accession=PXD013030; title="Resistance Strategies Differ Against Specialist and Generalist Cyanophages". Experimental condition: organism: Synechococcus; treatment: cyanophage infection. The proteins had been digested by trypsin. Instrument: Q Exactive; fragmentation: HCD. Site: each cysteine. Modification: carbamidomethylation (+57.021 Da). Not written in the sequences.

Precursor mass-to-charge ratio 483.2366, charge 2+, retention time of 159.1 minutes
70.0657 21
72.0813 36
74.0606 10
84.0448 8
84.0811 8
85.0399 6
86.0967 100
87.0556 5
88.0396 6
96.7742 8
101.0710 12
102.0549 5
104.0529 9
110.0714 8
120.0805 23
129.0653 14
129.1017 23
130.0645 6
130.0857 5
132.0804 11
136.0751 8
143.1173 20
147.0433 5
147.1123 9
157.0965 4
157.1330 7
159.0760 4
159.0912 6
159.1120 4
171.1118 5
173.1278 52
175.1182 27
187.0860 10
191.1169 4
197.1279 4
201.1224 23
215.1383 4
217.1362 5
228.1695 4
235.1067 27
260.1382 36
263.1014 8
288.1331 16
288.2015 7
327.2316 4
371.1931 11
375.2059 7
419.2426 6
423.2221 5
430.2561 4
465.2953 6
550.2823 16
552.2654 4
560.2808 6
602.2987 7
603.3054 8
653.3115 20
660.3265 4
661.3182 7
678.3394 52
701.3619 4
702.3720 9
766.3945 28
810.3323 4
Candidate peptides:
  TWQMMLR [secure]
Modified residues: none; Calculated mass: 964.4623 Da; Error: -3.8 ppm; Explained intensity: 37%; Bond coverage: 5 of 6; Order not shown by the fragments: T1-W2
Fragment matches: 74.0606 -> a1; 84.0448 -> imm. Q-NH3; 86.0967 -> imm. L/I; 101.0710 -> imm. Q; 104.0529 -> imm. M; 159.0912 -> imm. W; 175.1182 -> y1; 260.1382 -> a2; 288.1331 -> b2; 288.2015 -> y2; 419.2426 -> y3; 550.2823 -> y4; 661.3182 -> y5-NH3; 678.3394 -> y5
Apparently also in the isolation window: SLITEFEK (2+), giving 147.1123 -> y1; 201.1224 -> b2; 423.2221 -> y3; 552.2654 -> y4; 653.3115 -> y5; 766.3945 -> y6